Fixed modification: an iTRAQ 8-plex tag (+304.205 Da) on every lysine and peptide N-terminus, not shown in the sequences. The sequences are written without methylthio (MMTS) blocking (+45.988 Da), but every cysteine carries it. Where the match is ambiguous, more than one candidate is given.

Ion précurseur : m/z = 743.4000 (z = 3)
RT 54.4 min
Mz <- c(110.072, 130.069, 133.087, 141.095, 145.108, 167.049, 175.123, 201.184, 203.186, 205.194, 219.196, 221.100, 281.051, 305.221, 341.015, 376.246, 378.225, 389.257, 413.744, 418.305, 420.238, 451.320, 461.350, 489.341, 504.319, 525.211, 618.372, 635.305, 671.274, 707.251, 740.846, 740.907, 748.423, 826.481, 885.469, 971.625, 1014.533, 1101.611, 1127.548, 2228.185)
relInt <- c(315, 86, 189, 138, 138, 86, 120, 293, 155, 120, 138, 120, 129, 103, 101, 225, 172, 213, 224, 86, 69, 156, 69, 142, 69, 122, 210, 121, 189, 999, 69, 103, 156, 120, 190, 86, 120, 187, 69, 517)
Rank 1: ALEHAFQLEHIMDLTR
Reliability: secure
Modifications: only the fixed ones
Calculated monoisotopic mass: 2227.1726 Da
Precursor error: +2.5 ppm
Cleavages seen: 9 of 15
Taxon: Homo sapiens
Order not shown by the fragments: A1-L2, F6-Q7, L8-E9, I11-D13, L14-T15
Peak annotations:
- 110.072: immonium H
- 413.744: b5(2+)
- 389.257: y3
- 618.372: b3
- 885.469: y7
- 1101.611: b7
- 378.225: b4(2+)
- 748.423: y6
- 489.341: b2
- 175.123: y1
- 826.481: b5
- 740.907: b10(2+)
- 461.350: a2

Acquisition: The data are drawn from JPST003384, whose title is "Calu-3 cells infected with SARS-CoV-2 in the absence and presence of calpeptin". The material is from Homo sapiens. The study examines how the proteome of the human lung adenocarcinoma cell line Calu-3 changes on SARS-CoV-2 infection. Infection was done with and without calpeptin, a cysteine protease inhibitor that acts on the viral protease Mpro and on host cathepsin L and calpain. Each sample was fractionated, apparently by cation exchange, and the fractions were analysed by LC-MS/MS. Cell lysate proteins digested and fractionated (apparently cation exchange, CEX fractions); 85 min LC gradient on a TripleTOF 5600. Digest: trypsin. Instrument used: TripleTOF 5600.